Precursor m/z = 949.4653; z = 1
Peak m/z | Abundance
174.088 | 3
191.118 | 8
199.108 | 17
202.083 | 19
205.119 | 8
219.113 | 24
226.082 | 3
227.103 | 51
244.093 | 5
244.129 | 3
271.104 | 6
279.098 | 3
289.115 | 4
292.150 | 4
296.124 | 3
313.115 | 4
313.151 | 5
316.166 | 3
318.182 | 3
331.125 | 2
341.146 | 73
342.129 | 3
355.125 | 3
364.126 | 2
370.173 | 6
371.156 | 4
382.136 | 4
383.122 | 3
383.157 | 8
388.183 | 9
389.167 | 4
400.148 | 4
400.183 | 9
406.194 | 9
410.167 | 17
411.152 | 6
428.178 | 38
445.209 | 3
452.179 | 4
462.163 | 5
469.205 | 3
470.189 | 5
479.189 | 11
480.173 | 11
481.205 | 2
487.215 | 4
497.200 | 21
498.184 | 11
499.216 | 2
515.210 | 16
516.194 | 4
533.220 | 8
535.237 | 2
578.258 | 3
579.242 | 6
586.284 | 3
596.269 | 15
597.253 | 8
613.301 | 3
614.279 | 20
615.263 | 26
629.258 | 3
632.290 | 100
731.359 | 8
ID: FAVPENSSV
Confidence: 99%
Molecular formula: C42H64N10O15 | Theoretical neutral mass: 948.4553 Da | Precursor error: +2.9 ppm | Explained intensity: 53% | Observed mass: 948.458 Da
Ion assignments:
a2	191.118
y2	205.119
b2	219.113
internal-NSS-H2O	271.104
internal-NSS	289.115
y3	292.150
internal-ENS-H2O	313.115
b3	318.182
internal-ENS	331.125
internal-PEN	341.146
y4-H2O	388.183
y4-NH3	389.167
y4	406.194
internal-PENS	428.178
internal-PENSS	515.210
y5	535.237
y6-H2O	614.279
y6-NH3	615.263
y6	632.290
y7	731.359

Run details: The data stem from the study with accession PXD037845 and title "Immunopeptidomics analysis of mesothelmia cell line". The specimen is from Homo sapiens. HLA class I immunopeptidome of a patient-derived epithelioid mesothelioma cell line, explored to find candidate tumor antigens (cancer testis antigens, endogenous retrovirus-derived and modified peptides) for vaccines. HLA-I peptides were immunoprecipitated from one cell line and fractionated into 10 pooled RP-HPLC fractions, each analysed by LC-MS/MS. Data were acquired on peptides that had not been treated with a protease. Analysis was carried out on Orbitrap Fusion.